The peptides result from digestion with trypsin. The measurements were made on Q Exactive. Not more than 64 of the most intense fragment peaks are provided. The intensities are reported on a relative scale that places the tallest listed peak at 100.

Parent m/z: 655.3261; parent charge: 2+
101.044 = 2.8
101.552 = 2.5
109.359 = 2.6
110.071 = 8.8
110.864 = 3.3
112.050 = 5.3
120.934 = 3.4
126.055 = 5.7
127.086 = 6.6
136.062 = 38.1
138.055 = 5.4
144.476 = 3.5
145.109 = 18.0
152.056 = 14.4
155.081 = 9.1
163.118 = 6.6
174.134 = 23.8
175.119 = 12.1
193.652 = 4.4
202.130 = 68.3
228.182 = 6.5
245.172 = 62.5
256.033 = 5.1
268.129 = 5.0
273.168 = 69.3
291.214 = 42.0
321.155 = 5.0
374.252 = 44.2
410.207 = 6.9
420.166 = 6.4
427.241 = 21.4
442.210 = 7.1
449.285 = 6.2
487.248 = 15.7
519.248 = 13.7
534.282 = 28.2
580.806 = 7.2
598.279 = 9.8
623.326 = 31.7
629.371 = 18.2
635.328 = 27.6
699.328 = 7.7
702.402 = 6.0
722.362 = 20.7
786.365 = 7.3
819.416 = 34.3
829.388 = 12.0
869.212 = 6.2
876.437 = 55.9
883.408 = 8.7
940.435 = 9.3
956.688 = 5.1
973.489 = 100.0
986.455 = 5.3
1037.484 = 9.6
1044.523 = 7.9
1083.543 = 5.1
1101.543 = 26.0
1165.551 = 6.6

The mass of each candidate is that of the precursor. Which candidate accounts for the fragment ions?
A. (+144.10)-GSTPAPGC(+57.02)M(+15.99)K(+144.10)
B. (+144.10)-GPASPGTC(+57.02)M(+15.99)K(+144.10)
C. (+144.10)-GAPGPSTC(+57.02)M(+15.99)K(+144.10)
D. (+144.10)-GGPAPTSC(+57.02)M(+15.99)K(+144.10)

Answer: C
In terms of matched b and y ions, the counts are 3 for A, 5 for B, 12 for C and 7 for D.

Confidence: confident
Peaks accounted for: 973.489 [y8-CH4SO] | 273.168 [b2] | 202.130 [b1] | 245.172 [a2] | 876.437 [y7-CH4SO] | 374.252 [y2-CH4SO] | 291.214 [y1] | 819.416 [y6-CH4SO] | 623.326 [precursor-CH4SO 2+] | 534.282 [y3-CH4SO] | 635.328 [y4-CH4SO] | 174.134 [a1] | 427.241 [b4] | 722.362 [y5-CH4SO] | 145.109 [intact tag] | 487.248 [y8-CH4SO 2+] | 519.248 [y8 2+] | 598.279 [y3] | 1037.484 [y8] | 940.435 [y7] | 883.408 [y6] | 1044.523 [y9-CH4SO] | 699.328 [y4] | 786.365 [y5] | 442.210 [y6 2+]